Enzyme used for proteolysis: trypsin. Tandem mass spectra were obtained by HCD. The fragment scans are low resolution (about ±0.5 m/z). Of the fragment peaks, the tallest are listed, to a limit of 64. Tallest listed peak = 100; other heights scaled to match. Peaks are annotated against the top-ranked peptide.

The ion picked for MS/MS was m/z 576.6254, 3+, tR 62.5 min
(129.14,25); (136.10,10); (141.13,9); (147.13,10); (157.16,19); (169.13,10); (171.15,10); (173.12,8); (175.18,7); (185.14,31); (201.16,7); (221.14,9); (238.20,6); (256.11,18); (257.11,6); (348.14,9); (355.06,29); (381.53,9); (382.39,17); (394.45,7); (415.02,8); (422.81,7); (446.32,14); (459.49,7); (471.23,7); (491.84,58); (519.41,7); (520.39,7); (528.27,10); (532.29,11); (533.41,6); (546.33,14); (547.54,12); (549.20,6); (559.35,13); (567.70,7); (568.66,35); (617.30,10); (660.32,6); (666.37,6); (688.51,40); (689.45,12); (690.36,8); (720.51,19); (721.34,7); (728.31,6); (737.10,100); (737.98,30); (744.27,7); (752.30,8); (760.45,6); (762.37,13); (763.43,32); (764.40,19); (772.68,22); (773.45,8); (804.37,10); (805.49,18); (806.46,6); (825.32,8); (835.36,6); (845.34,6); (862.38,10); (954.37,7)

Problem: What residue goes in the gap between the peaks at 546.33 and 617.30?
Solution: The distance between the peaks is 70.97, which fits the residue mass of alanine (A), 71.04.

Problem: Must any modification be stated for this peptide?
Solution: No, none to report.

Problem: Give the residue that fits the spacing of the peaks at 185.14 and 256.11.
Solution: It works out to 70.97, which fits alanine (A) (residue mass 71.04).

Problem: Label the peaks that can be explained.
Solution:
147.13: y1 +K
546.33: y5
617.30: y6 +A
835.36: y8 +AF
688.51: y13++
737.10: y14++ +P
491.84: y14+++
772.68: y15++ +A
185.14: b2 +SP
256.11: b3 +A
129.14: y1-H2O
528.27: y5-H2O
763.43: y15-H2O++
157.16: a2
764.40: y7 or b8

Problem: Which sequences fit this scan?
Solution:
#1 SPAPPADKEAFAAEAQK, probability 99%